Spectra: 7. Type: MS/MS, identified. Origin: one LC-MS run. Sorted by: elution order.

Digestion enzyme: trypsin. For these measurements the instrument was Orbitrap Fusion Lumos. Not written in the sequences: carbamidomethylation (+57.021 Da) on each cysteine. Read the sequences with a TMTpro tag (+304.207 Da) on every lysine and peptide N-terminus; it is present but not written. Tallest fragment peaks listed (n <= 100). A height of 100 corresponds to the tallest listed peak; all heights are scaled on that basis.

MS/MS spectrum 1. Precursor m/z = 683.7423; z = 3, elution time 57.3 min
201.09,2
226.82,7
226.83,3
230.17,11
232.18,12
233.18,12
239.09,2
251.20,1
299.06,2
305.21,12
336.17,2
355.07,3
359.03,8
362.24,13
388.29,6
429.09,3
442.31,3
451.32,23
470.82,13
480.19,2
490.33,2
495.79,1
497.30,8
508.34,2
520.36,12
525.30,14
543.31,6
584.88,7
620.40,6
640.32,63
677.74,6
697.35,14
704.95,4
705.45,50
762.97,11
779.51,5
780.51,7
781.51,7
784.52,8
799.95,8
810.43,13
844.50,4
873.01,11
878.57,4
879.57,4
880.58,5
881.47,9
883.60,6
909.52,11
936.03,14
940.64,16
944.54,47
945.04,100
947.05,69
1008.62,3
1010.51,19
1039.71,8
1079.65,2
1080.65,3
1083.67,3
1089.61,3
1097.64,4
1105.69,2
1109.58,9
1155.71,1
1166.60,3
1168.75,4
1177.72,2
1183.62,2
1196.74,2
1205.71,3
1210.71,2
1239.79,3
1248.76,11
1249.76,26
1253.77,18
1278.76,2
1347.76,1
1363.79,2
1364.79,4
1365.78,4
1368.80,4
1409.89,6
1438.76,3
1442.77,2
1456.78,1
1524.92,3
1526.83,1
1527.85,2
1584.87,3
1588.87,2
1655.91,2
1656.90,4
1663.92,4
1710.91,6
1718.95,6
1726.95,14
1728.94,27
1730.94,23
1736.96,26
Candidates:
#1 GYDDLVQKAK (prob. 0.90)
Monoisotopic mass: 2048.2088 Da
Precursor error: -1.8 ppm
Precursor neutral mass: 2048.205 Da
Ions assigned:
- y1, 451.32
- y7, 1409.89
- y7²⁺, 705.45
- y8, 1524.92
- y8²⁺, 762.97
- y9²⁺, 844.50
- b1, 362.24
- b2, 525.30
- b3, 640.32
- b9²⁺, 799.95
- a2, 497.30
- precursor-H2O³⁺, 677.74
- intact tag, 305.21

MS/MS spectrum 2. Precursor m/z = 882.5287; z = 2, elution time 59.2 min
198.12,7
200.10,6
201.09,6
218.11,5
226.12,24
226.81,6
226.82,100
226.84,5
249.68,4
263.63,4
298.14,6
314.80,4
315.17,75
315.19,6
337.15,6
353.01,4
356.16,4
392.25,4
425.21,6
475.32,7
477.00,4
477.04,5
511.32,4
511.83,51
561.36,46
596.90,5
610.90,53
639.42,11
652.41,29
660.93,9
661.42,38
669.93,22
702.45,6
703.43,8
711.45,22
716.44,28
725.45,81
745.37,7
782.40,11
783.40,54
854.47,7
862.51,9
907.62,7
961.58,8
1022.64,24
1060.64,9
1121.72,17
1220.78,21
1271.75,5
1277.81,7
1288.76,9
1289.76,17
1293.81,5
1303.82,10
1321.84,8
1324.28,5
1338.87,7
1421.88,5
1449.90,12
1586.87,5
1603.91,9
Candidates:
#1 GIKDVVTQPQA (prob. 0.99)
Monoisotopic mass: 1763.0438 Da
Precursor error: -0.6 ppm
Precursor neutral mass: 1763.043 Da
Ions assigned:
- y2, 218.11
- y3, 315.17
- b2, 475.32
- b3, 907.62
- b4, 1022.64
- b5, 1121.72
- b5²⁺, 561.36
- b6, 1220.78
- b6²⁺, 610.90
- b7, 1321.84
- b7²⁺, 661.42
- b8, 1449.90
- b8²⁺, 725.45
- y2-H2O, 200.10
- y2-NH3, 201.09
- y3-NH3, 298.14
- y4-H2O, 425.21
- b7-H2O, 1303.82
- b7-H2O²⁺, 652.41
- b8-H2O²⁺, 716.44
- int(QP-CO), 198.12
- int(QP), 226.12

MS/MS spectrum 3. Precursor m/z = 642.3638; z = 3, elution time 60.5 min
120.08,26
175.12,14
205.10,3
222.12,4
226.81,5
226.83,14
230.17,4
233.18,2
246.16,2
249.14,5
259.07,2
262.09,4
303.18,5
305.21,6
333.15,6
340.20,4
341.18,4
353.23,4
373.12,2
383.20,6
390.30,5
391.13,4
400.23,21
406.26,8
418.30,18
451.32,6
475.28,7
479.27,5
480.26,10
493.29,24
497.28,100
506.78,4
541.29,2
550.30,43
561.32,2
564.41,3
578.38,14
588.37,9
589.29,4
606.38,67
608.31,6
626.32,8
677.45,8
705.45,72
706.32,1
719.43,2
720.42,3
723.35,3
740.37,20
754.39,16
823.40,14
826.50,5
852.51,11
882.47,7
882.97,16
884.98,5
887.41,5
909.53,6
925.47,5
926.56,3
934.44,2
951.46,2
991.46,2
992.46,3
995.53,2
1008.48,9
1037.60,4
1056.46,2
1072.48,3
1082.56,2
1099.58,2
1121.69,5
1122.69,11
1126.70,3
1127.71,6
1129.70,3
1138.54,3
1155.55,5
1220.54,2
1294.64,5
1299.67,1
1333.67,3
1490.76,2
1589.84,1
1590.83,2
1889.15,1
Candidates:
#1 LPVPDSPGLRPTTDR (prob. 0.90)
Monoisotopic mass: 1924.0703 Da
Precursor error: -0.4 ppm
Precursor neutral mass: 1924.070 Da
Ions assigned:
- y1, 175.12
- y5, 589.29
- y9²⁺, 506.78
- y10, 1099.58
- y10²⁺, 550.30
- y14²⁺, 754.39
- b1, 418.30
- b5, 826.50
- y9-NH3, 995.53
- y10-NH3, 1082.56
- y10-H2O²⁺, 541.29
- y12-NH3, 1294.64
- y14-NH3, 1490.76
- a1, 390.30
- intact tag, 305.21
Probable co-eluting peptide: TSLVFGQM(+15.99)NEPPGAR (3+, m/z 642.00): y2 246.16, y3 303.18, y4 400.23, b2 493.29, y5 497.28, b3 606.38, y6 626.32, b4 705.45, y7 740.37, b5 852.51, y8 887.41, b6 909.53, b7 1037.60, y10 1072.48

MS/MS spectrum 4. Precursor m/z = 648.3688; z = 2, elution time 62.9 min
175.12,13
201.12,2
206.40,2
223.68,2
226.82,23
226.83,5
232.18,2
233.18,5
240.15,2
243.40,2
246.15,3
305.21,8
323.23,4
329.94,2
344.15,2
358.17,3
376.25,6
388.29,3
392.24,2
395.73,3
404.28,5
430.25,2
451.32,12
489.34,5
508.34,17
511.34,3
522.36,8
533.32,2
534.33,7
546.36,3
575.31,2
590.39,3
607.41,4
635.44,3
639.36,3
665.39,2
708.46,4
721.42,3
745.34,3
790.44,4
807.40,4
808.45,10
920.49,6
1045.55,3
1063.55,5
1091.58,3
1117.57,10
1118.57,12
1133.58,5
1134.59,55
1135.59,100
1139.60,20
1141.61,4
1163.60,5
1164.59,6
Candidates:
#1 ALTMSLAER (prob. 0.90)
Monoisotopic mass: 1294.7240 Da
Precursor error: -0.7 ppm
Precursor neutral mass: 1294.723 Da
Ions assigned:
- y1, 175.12
- y5, 575.31
- y7, 807.40
- y8, 920.49
- b1, 376.25
- b2, 489.34
- b3, 590.39
- b4, 721.42
- b5, 808.45
- y3-NH3, 358.17
- b5-H2O, 790.44
- precursor-H2O²⁺, 639.36
- intact tag, 305.21

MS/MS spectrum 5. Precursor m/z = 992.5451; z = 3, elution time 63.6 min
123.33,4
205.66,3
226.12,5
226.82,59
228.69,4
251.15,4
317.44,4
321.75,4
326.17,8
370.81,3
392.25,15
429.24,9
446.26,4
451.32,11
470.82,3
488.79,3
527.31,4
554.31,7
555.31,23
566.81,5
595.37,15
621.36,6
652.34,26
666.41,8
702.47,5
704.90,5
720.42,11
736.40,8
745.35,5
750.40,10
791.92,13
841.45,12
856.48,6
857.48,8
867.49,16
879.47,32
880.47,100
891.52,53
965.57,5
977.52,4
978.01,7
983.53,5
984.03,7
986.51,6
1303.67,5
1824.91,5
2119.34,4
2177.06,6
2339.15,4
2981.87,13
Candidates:
#1 SQTVHFQGNPVTVANSIPQAGSK (prob. 0.99)
Monoisotopic mass: 2974.6122 Da
Precursor error: +0.4 ppm
Precursor neutral mass: 2974.613 Da
Ions assigned:
- y1, 451.32
- y3, 595.37
- y4, 666.41
- y6, 891.52
- y6²⁺, 446.26
- b1, 392.25
- b3, 621.36
- b4, 720.42
- b5, 857.48
- b5²⁺, 429.24
- b7²⁺, 566.81
- b9, 1303.67
- b9²⁺, 652.34
- b11²⁺, 750.40
- b16²⁺, 986.51
- b12-H2O²⁺, 791.92
- b13-H2O²⁺, 841.45
- b16-H2O²⁺, 977.52
- b16-NH3²⁺, 978.01

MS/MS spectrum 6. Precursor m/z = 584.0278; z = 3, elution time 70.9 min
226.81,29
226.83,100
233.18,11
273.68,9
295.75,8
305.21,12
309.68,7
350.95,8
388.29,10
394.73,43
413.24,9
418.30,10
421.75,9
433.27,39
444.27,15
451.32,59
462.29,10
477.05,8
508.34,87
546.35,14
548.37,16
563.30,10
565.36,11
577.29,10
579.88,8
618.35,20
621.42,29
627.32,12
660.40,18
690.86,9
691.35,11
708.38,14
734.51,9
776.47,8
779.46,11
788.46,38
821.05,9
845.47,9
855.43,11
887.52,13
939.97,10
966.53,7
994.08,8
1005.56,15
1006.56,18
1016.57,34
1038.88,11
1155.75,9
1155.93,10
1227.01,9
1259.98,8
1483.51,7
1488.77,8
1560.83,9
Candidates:
#1 QLNQVEILGK (prob. 0.99)
Monoisotopic mass: 1749.0646 Da
Precursor error: -1.7 ppm
Precursor neutral mass: 1749.062 Da
Ions assigned:
- y1, 451.32
- y2, 508.34
- y3, 621.42
- y4, 734.51
- b1, 433.27
- b2, 546.35
- b3, 660.40
- b4, 788.46
- b5, 887.52
- b6, 1016.57
- intact tag, 305.21

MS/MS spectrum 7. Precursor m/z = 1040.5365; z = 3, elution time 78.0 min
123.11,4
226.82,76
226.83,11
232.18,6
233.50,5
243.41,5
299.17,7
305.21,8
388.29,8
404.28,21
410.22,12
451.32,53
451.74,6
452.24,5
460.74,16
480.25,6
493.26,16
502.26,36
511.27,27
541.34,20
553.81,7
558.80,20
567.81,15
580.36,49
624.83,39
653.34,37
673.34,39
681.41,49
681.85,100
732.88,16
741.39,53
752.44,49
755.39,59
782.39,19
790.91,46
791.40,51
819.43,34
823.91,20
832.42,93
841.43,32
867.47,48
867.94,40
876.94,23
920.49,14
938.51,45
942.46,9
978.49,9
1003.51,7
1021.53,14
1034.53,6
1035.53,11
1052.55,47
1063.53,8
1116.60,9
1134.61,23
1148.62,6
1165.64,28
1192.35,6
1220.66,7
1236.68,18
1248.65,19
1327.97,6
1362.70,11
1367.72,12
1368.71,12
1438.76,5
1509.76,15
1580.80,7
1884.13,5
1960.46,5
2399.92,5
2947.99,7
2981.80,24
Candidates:
#1 VHYDTTLNGGFATAMALNADATEK (prob. 0.99)
Monoisotopic mass: 3118.5890 Da
Precursor error: -0.4 ppm
Precursor neutral mass: 3118.588 Da
Ions assigned:
- y1, 451.32
- y2, 580.36
- y3, 681.41
- y4, 752.44
- y5, 867.47
- y6, 938.51
- y7, 1052.55
- y8, 1165.64
- y9, 1236.68
- y10, 1367.72
- y11, 1438.76
- b1, 404.28
- b2, 541.34
- b4, 819.43
- b4²⁺, 410.22
- b5, 920.49
- b5²⁺, 460.74
- b6, 1021.53
- b6²⁺, 511.27
- b7, 1134.61
- b7²⁺, 567.81
- b8, 1248.65
- b8²⁺, 624.83
- b9²⁺, 653.34
- b10, 1362.70
- b10²⁺, 681.85
- b11, 1509.76
- b11²⁺, 755.39
- b12, 1580.80
- b12²⁺, 790.91
- b13²⁺, 841.43
- b14²⁺, 876.94
- b15²⁺, 942.46
- b17²⁺, 1034.53
- y7-NH3, 1035.53
- y8-NH3, 1148.62
- b5-H2O²⁺, 451.74
- b6-H2O, 1003.51
- b6-H2O²⁺, 502.26
- b7-H2O, 1116.60
- b7-H2O²⁺, 558.80
- b10-NH3²⁺, 673.34
- b12-NH3²⁺, 782.39
- b13-H2O²⁺, 832.42
- b14-H2O²⁺, 867.94
- a8, 1220.66
- int(ALN), 299.17
- intact tag, 305.21
- b12²⁺ iso1, 791.40
- y10 iso1, 1368.71